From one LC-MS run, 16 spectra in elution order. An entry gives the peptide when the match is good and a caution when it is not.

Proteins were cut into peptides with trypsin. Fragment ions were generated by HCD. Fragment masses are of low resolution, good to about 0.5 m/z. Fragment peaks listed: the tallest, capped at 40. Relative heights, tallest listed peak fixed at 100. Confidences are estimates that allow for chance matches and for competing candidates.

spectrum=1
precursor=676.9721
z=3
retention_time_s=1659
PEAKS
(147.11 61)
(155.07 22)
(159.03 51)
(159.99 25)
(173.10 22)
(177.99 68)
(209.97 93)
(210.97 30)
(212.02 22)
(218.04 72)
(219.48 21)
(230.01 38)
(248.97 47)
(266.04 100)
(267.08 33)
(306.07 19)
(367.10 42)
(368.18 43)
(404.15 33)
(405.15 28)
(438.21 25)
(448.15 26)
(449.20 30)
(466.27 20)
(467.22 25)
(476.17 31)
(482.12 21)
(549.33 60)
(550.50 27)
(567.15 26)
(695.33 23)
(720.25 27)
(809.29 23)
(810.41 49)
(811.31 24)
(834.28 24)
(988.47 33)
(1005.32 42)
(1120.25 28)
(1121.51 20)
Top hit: HQTVTQNTNGNN(+0.98)DEAWAK
How sure: long shot, 30%
Observed mass: 2027.894 Da
What each peak is:
147.11 → y_1
159.03 → Imm-W
218.04 → y_2
266.04 → b_2
367.10 → b_3
404.15 → y_3
438.21 → a_4
448.15 → b_4-H2O
466.27 → b_4
567.15 → b_5
695.33 → b_6
809.29 → b_7
834.28 → y_7
1005.32 → y_9

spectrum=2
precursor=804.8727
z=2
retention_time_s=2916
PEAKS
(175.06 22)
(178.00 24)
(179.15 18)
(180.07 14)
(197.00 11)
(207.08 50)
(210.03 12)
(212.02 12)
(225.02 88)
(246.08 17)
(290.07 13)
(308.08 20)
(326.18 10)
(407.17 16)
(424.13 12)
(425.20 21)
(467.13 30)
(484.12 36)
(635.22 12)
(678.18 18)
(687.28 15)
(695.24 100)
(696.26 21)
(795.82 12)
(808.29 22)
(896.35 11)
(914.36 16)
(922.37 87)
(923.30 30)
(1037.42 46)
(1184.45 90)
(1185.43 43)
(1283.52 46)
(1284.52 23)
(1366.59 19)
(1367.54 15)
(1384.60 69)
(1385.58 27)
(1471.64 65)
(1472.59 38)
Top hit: HSTVFDNLPNPD(-18.01)DR
How sure: very likely, 85%
Calculated monoisotopic mass: 1607.7328 Da
Share of listed intensity explained: 89%
Observed mass: 1607.731 Da
What each peak is:
175.06 → y_1
197.00 → a_2
207.08 → b_2-H2O
225.02 → b_2
290.07 → y_2
308.08 → b_3-H2O
326.18 → b_3
407.17 → b_4-H2O
425.20 → b_4
467.13 → y_4-NH3
484.12 → y_4
678.18 → y_6-NH3
687.28 → b_6
695.24 → y_6
696.26 → y_6+i
795.82 → prec-H2O^2
808.29 → y_7
896.35 → b_8-H2O
914.36 → b_8
922.37 → y_8
923.30 → y_8+i
1037.42 → y_9
1184.45 → y_10
1185.43 → y_10+i
1283.52 → y_11
1284.52 → y_11+i
1366.59 → y_12-H2O
1384.60 → y_12
1385.58 → y_12+i
1471.64 → y_13
1472.59 → y_13+i

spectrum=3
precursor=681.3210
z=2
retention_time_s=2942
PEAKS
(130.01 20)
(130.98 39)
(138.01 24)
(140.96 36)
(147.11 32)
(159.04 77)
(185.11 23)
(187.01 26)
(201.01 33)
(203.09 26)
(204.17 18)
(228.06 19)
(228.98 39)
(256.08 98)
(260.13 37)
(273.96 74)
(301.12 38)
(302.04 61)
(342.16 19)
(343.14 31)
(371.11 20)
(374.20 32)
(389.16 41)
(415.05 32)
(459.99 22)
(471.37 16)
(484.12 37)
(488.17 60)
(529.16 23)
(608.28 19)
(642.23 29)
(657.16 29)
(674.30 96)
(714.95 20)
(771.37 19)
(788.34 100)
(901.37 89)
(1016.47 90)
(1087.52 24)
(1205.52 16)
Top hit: ASDADLNWNNLK via the M+1 peak
How sure: long shot, 30%
Observed mass: 1360.627 Da (M+1 peak)
What each peak is:
130.01 → y_1-NH3
130.98 → a_2
140.96 → b_2-H2O
147.11 → y_1
256.08 → b_3-H2O
260.13 → y_2
273.96 → b_3
374.20 → y_3
459.99 → b_5
488.17 → y_4
674.30 → y_5
771.37 → y_6-NH3
788.34 → y_6
901.37 → y_7
1016.47 → y_8
1087.52 → y_9

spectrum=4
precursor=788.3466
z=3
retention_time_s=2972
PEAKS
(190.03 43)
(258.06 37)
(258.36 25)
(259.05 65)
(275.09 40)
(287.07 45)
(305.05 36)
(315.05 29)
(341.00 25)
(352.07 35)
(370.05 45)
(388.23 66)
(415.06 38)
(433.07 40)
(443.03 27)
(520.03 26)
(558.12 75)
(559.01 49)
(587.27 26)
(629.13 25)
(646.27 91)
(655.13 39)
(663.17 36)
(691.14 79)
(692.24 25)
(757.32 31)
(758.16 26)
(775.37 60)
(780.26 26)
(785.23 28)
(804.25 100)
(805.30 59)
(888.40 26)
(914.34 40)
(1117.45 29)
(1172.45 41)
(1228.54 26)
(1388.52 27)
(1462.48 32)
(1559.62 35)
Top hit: (+57.02)-C(+57.02)SQSGNLPGC(+57.02)QDNLEEELQK
How sure: likely, 75%
Observed mass: 2362.018 Da
What each peak is:
190.03 → a_1
258.06 → y_2-NH3
259.05 → y_4^2
275.09 → y_2
305.05 → b_2
388.23 → y_3
415.06 → b_3-H2O
433.07 → b_3
520.03 → b_4
646.27 → y_5
691.14 → b_6
692.24 → b_6+i
757.32 → y_6-H2O
775.37 → y_6
780.26 → y_13^2
804.25 → b_7
805.30 → b_7+i
888.40 → y_7
1117.45 → y_9
1228.54 → y_10-NH3
1388.52 → y_11-NH3
1462.48 → y_12
1559.62 → y_13

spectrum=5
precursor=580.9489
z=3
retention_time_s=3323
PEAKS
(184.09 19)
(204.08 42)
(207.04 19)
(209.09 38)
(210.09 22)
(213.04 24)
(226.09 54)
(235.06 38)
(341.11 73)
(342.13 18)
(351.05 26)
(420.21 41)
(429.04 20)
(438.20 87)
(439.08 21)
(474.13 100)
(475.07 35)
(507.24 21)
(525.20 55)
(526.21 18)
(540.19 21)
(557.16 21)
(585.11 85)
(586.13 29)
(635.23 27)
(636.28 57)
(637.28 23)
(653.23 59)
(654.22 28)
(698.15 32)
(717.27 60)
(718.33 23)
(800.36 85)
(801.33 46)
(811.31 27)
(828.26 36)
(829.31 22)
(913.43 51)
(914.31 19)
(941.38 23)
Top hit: unidentified
Observed mass: 1739.825 Da

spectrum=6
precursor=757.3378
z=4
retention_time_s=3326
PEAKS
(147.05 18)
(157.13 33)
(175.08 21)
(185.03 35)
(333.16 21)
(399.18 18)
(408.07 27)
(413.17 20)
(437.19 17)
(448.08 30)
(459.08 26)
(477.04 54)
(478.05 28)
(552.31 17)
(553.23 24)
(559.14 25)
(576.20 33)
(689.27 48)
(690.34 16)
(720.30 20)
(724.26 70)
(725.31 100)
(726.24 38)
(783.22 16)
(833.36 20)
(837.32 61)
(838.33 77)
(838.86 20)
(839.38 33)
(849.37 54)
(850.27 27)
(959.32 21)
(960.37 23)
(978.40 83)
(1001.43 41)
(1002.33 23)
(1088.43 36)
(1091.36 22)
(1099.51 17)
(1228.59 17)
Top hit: LALDVAHIHEEC(+57.02)C(+57.02)QGN(+0.98)SLEC(+57.02)LQDGEK
How sure: toss-up, 55%
Next best: LALDVAHIHEEC(+57.02)C(+57.02)Q(+0.98)GNSLEC(+57.02)LQDGEK [toss-up, 40%]
Observed mass: 3025.322 Da
What each peak is for the first candidate:
147.05 → y_1
157.13 → a_2
185.03 → b_2
333.16 → y_3
413.17 → b_4
448.08 → y_4
559.14 → y_5-NH3
576.20 → y_5
689.27 → y_6
690.34 → y_6+i
720.30 → b_7
833.36 → b_8
838.86 → b_14^2
849.37 → y_7
850.27 → y_7+i
959.32 → b_17-H2O^2
960.37 → y_8-H2O
978.40 → y_8
1091.36 → y_9
1099.51 → b_10
1228.59 → b_11

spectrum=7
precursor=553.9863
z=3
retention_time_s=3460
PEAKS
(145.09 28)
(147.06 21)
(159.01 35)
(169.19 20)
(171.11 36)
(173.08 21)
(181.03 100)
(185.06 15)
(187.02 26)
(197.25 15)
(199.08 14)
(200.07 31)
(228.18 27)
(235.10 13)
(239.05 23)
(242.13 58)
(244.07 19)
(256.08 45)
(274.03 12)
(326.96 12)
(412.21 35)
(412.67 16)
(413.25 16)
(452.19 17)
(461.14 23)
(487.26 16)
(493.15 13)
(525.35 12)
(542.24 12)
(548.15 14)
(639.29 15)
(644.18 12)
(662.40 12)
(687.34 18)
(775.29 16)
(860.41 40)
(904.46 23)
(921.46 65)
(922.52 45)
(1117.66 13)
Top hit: (+57.02)-VLGESPVPHTVLNLK
How sure: likely, 70%
Observed mass: 1658.937 Da
What each peak is:
147.06 → y_1
242.13 → a_2 or y_2-H2O
244.07 → y_4^2
326.96 → b_3
412.67 → y_7^2
452.19 → y_8-H2O^2
461.14 → y_8^2
487.26 → y_4 or b_9^2
548.15 → prec-H2O^3
644.18 → b_12^2
687.34 → y_6
904.46 → y_8-NH3
921.46 → y_8
922.52 → y_8+i
1117.66 → y_10

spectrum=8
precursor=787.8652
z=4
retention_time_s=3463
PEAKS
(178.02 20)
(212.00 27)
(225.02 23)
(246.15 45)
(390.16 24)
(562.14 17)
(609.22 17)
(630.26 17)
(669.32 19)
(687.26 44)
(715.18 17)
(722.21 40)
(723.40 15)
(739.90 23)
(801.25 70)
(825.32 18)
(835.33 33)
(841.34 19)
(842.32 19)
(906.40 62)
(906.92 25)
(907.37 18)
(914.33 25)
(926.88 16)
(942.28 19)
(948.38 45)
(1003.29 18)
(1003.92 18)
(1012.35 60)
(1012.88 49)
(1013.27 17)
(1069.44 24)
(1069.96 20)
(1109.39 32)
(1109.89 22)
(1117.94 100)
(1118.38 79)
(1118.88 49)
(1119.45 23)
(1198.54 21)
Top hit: HSTVFDNLPNPDDRKDYE(+57.02)LLC(+57.02)GDNTR
How sure: long shot, 15%
Next best: HSTVFDNLPNPDDRKD(+57.02)YELLC(+57.02)GDNTR [long shot, 5%]; HSTVFDNLPNPDD(+57.02)RKDYELLC(+57.02)GDNTR [long shot, 5%]; HSTVFDNLPNPDDRK(+57.02)DYELLC(+57.02)GDNTR [long shot, 5%]
Observed mass: 3147.432 Da
What each peak is for the first candidate:
225.02 → b_2
390.16 → y_3
562.14 → y_5
669.32 → b_12^2 or b_6-H2O
687.26 → b_6
722.21 → y_6
723.40 → y_6+i
801.25 → b_7
835.33 → y_7
906.40 → y_14^2
914.33 → b_8
926.88 → b_16^2
948.38 → y_8
1003.92 → y_16-NH3^2 or y_16-H2O^2
1012.35 → y_16^2
1069.44 → y_17^2
1117.94 → y_18^2

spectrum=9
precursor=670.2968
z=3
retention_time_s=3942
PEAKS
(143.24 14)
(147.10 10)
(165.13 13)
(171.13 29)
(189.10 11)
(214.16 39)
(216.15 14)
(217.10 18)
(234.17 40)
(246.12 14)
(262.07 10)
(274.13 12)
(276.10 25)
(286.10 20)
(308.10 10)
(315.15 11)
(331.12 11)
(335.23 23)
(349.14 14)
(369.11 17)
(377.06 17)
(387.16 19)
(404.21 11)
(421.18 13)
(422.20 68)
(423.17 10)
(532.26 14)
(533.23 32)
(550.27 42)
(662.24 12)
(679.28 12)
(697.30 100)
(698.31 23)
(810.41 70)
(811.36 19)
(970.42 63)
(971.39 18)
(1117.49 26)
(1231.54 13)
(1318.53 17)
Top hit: (+43.01)-AVTDC(+57.02)TSNFC(+57.02)LFQSTSK
How sure: toss-up, 60%
Observed mass: 2007.869 Da
What each peak is:
147.10 → y_1
214.16 → b_2
216.15 → y_2-H2O
217.10 → y_2-NH3
234.17 → y_2
276.10 → y_5^2
315.15 → b_3
335.23 → y_3
349.14 → y_6^2
404.21 → y_4-H2O
422.20 → y_4
423.17 → y_4+i
532.26 → y_5-H2O
533.23 → y_5-NH3
550.27 → y_5
679.28 → y_6-H2O
697.30 → y_6
698.31 → y_6+i
810.41 → y_7
811.36 → y_7+i
970.42 → y_8
971.39 → y_8+i
1117.49 → y_9
1231.54 → y_10
1318.53 → y_11

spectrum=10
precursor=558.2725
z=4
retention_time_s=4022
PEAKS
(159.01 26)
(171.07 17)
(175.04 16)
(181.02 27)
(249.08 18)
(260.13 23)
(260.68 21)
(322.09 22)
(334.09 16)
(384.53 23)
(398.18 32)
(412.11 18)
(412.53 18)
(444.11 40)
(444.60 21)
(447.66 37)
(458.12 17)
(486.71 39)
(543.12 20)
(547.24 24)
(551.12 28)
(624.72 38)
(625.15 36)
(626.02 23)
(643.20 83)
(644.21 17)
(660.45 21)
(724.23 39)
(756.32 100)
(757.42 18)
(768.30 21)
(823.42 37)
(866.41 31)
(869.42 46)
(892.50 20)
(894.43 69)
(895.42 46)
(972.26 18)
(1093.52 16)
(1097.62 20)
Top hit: no peptide assigned
Observed mass: 2229.061 Da

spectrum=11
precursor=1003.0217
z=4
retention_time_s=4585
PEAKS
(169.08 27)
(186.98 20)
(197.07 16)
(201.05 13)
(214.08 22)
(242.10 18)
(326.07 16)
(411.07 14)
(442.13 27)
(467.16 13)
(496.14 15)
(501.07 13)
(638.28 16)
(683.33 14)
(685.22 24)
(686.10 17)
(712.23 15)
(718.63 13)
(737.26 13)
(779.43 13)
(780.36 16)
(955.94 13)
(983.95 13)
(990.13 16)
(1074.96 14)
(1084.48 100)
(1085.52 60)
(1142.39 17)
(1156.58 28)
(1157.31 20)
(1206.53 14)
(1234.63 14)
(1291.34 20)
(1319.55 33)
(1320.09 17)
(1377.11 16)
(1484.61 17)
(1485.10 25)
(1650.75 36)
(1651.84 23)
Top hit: not identified
Observed mass: 4008.058 Da

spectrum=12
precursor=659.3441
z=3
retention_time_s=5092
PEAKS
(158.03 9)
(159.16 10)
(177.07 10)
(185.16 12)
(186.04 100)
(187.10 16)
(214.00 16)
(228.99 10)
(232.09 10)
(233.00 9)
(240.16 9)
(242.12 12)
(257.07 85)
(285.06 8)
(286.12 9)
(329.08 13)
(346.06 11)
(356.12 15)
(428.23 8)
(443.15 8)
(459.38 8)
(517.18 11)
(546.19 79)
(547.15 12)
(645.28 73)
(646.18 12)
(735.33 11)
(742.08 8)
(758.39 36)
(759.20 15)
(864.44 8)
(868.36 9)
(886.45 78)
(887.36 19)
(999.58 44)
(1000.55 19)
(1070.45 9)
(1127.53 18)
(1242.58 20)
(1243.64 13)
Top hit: (+43.01)-AAAVSSGFDGAIQLVSLNGR
How sure: very likely, 85%
Calculated monoisotopic mass: 1975.0123 Da
Share of listed intensity explained: 83%
Observed mass: 1975.010 Da
What each peak is:
158.03 → a_2 or y_1-NH3
186.04 → b_2
214.00 → y_2-H2O
228.99 → a_3
232.09 → y_2
257.07 → b_3
329.08 → y_3-NH3
346.06 → y_3
356.12 → b_4
443.15 → b_5
546.19 → y_5
547.15 → y_5+i
645.28 → y_6
646.18 → y_6+i
758.39 → y_7
759.20 → y_7+i
868.36 → y_8-H2O
886.45 → y_8
887.36 → y_8+i
999.58 → y_9
1000.55 → y_9+i
1070.45 → y_10
1127.53 → y_11
1242.58 → y_12
1243.64 → y_12+i

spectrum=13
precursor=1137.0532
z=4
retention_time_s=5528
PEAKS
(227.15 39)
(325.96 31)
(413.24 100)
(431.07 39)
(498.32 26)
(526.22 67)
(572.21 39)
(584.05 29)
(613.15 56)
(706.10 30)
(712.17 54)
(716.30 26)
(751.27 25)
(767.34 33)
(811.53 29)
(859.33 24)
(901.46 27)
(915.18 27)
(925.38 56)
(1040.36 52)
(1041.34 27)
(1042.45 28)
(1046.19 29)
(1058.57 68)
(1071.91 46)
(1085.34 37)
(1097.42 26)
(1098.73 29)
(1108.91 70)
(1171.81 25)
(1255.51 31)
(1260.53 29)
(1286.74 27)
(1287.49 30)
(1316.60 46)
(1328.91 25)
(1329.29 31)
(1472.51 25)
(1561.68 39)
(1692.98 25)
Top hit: DTLTISGKPEVTC(+57.02)VVVDVGQDDPE(+57.02)VQFSWFVDNVEVHTAR
How sure: long shot, 30%
Observed mass: 4544.184 Da
What each peak is:
431.07 → b_4
526.22 → b_5-H2O
712.17 → y_6
751.27 → b_14^2
859.33 → y_21^3
925.38 → y_8
1040.36 → y_9
1041.34 → y_9+i
1042.45 → b_10
1098.73 → b_21-H2O^2
1108.91 → y_18^2
1286.74 → y_33^3
1316.60 → y_22^2
1328.91 → y_35-H2O^3 or y_35-NH3^3
1472.51 → y_12

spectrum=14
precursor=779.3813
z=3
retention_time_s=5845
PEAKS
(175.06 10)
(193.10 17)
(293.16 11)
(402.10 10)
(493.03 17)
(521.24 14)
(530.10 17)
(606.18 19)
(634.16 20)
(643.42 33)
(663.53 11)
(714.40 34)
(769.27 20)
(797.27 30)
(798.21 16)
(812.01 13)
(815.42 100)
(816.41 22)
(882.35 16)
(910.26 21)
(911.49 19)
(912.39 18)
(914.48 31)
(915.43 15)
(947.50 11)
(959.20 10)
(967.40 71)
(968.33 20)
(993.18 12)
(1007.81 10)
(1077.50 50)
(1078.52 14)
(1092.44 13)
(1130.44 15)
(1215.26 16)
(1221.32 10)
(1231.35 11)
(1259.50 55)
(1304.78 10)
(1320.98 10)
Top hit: M(+15.99)D(-18.01)FELYLGYEYVTALQNLR
How sure: likely, 70%
Next best: M(+15.99)DFE(-18.01)LYLGYEYVTALQNLR [long shot, 15%]
Observed mass: 2335.122 Da
What each peak is for the first candidate:
175.06 → y_1
402.10 → y_3
521.24 → b_4
606.18 → a_5
634.16 → b_5
643.42 → y_5
714.40 → y_6
769.27 → a_6
797.27 → b_6
798.21 → b_6+i
812.01 → b_13^2
815.42 → y_7
816.41 → y_7+i
882.35 → a_7
910.26 → b_7
914.48 → y_8
915.43 → y_8+i
967.40 → b_8
968.33 → b_8+i
1077.50 → y_9
1078.52 → y_9+i
1130.44 → b_9
1259.50 → b_10

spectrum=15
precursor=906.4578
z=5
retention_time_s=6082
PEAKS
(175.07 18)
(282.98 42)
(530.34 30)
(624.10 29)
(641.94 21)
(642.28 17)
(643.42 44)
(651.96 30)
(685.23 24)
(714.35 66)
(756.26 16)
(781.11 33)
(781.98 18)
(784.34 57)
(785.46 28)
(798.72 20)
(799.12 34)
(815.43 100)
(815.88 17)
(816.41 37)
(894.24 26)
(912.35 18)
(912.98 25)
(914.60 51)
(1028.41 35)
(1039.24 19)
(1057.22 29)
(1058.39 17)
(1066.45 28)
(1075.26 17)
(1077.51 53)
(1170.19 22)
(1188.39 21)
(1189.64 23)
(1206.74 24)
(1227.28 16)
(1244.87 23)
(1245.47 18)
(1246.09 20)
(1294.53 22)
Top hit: not identified
Observed mass: 4527.253 Da

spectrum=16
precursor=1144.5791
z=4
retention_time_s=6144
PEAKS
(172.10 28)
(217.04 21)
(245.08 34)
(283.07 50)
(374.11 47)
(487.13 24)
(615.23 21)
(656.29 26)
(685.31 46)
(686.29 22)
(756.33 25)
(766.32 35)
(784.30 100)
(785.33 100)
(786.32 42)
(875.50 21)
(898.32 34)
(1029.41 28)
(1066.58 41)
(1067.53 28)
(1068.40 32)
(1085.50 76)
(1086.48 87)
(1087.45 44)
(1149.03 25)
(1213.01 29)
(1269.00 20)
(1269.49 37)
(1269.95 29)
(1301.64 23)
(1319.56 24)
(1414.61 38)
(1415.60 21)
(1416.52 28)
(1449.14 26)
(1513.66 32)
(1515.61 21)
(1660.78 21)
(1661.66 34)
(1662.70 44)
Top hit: LHTDAFVPGQPFELQFLVLENEYQVFVNSKPIC(+57.02)QFAH(+57.02)R
How sure: long shot, 35%
Observed mass: 4574.287 Da
What each peak is:
656.29 → b_12^2
685.31 → b_6
686.29 → b_6+i
756.33 → a_7
766.32 → b_7-H2O
784.30 → b_7
875.50 → y_6
1066.58 → b_10
1067.53 → b_10+i
1085.50 → y_8
1269.00 → y_20^2
1414.61 → y_11
1415.60 → y_11+i
1449.14 → b_25-H2O^2
1513.66 → y_12
1660.78 → y_13
1662.70 → b_15-H2O